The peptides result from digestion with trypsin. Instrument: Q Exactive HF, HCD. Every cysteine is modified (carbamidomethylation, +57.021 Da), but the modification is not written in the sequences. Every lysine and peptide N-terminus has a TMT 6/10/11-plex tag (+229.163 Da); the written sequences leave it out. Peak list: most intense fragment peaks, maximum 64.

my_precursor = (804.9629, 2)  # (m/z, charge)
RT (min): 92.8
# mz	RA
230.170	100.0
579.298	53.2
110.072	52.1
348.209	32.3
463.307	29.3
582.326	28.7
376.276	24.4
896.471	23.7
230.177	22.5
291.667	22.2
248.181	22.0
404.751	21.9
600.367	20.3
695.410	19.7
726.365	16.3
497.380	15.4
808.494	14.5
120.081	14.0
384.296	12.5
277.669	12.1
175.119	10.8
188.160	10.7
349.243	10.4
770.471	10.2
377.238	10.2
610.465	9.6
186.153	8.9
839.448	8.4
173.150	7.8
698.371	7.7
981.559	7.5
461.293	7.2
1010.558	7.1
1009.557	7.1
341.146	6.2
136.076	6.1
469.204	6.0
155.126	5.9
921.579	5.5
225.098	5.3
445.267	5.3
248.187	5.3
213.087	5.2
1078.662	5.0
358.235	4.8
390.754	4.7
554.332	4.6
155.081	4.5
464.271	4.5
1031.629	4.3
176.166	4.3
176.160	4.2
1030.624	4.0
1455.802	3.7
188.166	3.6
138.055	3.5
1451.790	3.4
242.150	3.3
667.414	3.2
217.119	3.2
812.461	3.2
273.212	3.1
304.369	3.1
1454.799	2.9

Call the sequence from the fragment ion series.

Converting the precursor at m/z 804.9629 (2+) to neutral mass gives 1607.911 Da.

y ladder as read from the C-terminus, with water plus a proton (19.018) as the base:
y1 376.276: +357.258 = K(+229.16)
y2 463.307: +87.031 = S
y3 600.367: +137.060 = H
y5 770.471: +170.104 = possibly A + V, or G + L/I
y7 1030.624: +260.153 = possibly F + L/I
Last y ion to whole peptide (MH+): 578.29 = possibly W + Y, after taking off the terminal +229.16

b series, N-terminal residue first, counted from a proton (1.007):
b1 377.238: +376.231 = F with the terminal +229.16
b2 464.271: +87.033 = S
b3 579.298: +115.027 = D
b4 726.365: +147.067 = F
b5 839.448: +113.083 = L/I
b6 896.471: +57.023 = G
b7 1009.557: +113.086 = L/I
Final b -> MH+ less water: 581.35 = an unassigned stretch

Sequence matched: FSDFLGLHSK (theoretical mass 1607.908 Da). The mass differences alone cannot distinguish L from I.

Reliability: 0.99
Peak labels:
- 110.072: imm(H)
- 120.081: imm(F)
- 230.170: intact tag
- 349.243: a1
- 376.276: y1
- 377.238: b1
- 463.307: y2
- 464.271: b2
- 579.298: b3
- 600.367: y3
- 698.371: a4
- 726.365: b4
- 770.471: y5
- 839.448: b5
- 896.471: b6
- 981.559: a7
- 1009.557: b7
- 1010.558: b7+i
- 1030.624: y7
- 1031.629: y7+i